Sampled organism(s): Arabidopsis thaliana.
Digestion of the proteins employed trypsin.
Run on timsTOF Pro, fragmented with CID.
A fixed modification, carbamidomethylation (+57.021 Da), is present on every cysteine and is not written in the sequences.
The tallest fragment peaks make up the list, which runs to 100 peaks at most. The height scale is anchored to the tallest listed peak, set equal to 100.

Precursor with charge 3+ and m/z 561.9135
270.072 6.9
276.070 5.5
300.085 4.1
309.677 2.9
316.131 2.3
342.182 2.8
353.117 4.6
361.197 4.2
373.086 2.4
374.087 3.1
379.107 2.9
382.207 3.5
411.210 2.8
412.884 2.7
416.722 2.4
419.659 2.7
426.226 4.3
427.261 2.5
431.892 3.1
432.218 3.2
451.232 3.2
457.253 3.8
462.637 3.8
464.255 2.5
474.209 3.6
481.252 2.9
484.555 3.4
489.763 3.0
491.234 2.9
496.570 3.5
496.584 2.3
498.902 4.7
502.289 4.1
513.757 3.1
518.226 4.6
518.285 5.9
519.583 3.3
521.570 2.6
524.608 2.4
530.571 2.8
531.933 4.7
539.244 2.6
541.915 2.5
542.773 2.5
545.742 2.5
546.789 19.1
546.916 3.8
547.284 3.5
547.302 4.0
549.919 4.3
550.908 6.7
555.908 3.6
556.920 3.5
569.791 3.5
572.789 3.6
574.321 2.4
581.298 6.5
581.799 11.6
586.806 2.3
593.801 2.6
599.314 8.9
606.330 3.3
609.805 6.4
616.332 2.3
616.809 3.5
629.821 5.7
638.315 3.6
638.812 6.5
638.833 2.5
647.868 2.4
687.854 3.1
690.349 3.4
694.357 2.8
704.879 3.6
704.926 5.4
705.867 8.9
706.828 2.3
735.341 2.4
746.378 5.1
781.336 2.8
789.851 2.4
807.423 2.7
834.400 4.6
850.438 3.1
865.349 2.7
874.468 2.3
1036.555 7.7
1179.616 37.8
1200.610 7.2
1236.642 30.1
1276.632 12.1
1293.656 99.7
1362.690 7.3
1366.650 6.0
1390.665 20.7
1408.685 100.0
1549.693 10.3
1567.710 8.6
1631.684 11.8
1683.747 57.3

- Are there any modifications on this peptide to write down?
  No reportable modification.

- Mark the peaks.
  502.289 is y5, 616.332 is y7 +GG, 382.207 is y8++ +F, 850.438 is y9 +S, 489.763 is y10++ +K, 518.285 is y11++ +G, 546.789 is y12++ +G, 1179.616 is y13 +S, 1236.642 is y14 +G, 1293.656 is y15 +G, 431.892 is y15+++, 1408.685 is y16 +D, 276.070 is b2 +DC, 599.314 is y7-NH3, 746.378 is y8-NH3, 416.722 is y9-H2O++, 481.252 is y10-NH3++, 581.298 is y13-H2O++, 581.799 is y13-NH3++, 609.805 is y14-H2O++, 1276.632 is y15-NH3, 638.315 is y15-H2O++, 638.812 is y15-NH3++, 1390.665 is y16-H2O, 373.086 is b3-H2O, 555.908 is prec-H2O+++, 1683.747 is prec

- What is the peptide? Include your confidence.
  DCDGGSGGKSFGGGGGRR
Confidence in the match: almost certain, 99%